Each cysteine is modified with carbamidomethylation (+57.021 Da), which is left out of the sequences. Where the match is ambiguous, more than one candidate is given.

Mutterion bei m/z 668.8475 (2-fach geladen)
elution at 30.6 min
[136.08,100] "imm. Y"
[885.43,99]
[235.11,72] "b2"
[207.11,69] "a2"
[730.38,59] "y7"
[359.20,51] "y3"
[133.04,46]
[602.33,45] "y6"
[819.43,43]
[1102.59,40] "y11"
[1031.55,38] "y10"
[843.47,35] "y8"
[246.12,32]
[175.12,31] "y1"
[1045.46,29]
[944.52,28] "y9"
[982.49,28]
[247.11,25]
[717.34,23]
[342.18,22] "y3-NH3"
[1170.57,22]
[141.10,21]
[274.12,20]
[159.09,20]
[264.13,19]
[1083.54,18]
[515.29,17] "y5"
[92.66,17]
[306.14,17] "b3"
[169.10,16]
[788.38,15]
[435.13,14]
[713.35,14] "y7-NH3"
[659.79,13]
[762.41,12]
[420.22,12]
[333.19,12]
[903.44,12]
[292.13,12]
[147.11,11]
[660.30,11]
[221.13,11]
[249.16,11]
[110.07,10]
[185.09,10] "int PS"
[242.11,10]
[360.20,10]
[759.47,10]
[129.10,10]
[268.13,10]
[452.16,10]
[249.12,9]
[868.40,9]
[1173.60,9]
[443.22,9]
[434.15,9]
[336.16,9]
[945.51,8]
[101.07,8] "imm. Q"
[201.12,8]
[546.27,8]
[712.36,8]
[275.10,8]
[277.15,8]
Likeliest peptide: YAASTLQSGVPSR [99%]
Formula: C57H93N17O20
Monoisotopic mass: 1335.6783 Da
Bonds covered: 9 of 12
Precursor neutral mass: 1335.680 Da
Residues the ladder does not order: Y1-A2, G9-V10, P11-S12

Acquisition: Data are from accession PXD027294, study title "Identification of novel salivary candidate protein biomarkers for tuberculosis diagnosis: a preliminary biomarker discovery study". The sample was sourced from Homo sapiens. The sample: material: saliva. Peptides were produced with trypsin as the protease. Instrument = Q Exactive; fragmentation = HCD.